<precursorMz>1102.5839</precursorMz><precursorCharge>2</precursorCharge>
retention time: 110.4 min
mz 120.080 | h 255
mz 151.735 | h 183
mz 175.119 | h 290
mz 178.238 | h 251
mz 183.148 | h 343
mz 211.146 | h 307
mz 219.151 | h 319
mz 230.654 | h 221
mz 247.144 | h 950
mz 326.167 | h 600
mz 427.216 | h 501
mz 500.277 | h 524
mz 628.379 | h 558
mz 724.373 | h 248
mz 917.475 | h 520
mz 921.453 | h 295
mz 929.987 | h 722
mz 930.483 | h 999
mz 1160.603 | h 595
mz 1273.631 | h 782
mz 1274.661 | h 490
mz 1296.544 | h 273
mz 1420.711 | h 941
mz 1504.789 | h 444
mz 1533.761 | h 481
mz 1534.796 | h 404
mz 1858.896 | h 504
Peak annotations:
| m/z | ion |
|---|---|
| 175.119 | y1 +R |
| 500.277 | y4 +PID |
| 628.379 | y5 +K |
| 917.475 | y8 +SSD |
| 1273.631 | y12 |
| 1420.711 | y13 +F |
| 1533.761 | y14 +L |
| 929.987 | y17^2 +PDI |
| 247.144 | b2 +VF |
| 921.453 | y17-NH3^2 |
| 219.151 | a2 |
| 120.080 | F immonium |
| 930.483 | y17^2 iso1 |
First choice: VFVPDILFGDAISSDKPIDR (good, 90%)
Modified residues: none; Mass error: +0.3 ppm; Matched intensity: 59%; Bonds covered: 9 of 19; Measured neutral mass: 2203.153 Da

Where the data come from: Conditions of this sample: organism: Saccharomyces cerevisiae. The protease here was trypsin. Fragment ions were generated by HCD.